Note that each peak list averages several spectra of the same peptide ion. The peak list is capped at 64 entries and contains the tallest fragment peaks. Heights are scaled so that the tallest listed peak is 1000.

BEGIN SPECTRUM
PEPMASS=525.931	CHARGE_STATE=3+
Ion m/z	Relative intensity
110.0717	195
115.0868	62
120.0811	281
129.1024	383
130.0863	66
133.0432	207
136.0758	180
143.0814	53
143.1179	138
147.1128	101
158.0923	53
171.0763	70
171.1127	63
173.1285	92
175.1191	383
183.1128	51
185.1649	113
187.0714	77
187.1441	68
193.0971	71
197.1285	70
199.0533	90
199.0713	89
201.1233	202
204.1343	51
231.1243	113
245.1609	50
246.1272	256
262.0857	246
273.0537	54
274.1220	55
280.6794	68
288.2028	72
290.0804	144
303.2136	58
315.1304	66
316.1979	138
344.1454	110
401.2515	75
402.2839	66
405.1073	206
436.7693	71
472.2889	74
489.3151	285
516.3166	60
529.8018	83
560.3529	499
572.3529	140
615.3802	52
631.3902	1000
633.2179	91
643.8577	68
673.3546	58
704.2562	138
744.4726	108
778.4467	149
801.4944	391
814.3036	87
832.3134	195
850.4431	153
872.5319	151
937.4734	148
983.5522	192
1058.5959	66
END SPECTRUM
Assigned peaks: y1 +R (175.1191), y2 +K (303.2136), y3 +V (402.2839), y4 +S (489.3151), y4++ (245.1609), y5 +A (560.3529), y5++ (280.6794), y6 +A (631.3902), y6++ (316.1979), y7 +I (744.4726), y8 +G (801.4944), y8++ (401.2515), y9 +A (872.5319), y9++ (436.7693), y10++ +A (472.2889), y11 +D (1058.5959), y11++ (529.8018), y13++ +DL (643.8577), b2 +C(cam)E (290.0804), b3 +D (405.1073), b5 +LD (633.2179), b6 +A (704.2562), b8 +AG (832.3134), y1-NH3 (158.0923), b8-H2O (814.3036), a1 (133.0432), a2 (262.0857), internal-AA-CO (115.0868), internal-AA (143.0814), internal-GI-CO (143.1179), internal-GI (171.1127), internal-DA (187.0714), internal-DAAG (315.1304), internal-DLD (344.1454)
Suggested sequence: C(cam)EDLDAAGIAASVKR (prob. 99%)
Modifications: carbamidomethylation on C1
Elemental formula: C64H110N20O24S
Monoisotopic mass: 1574.7723 Da
Intensity explained: 60%
Organism: Escherichia coli

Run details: Sample source (organism): Escherichia coli. Fragment ions were generated by HCD.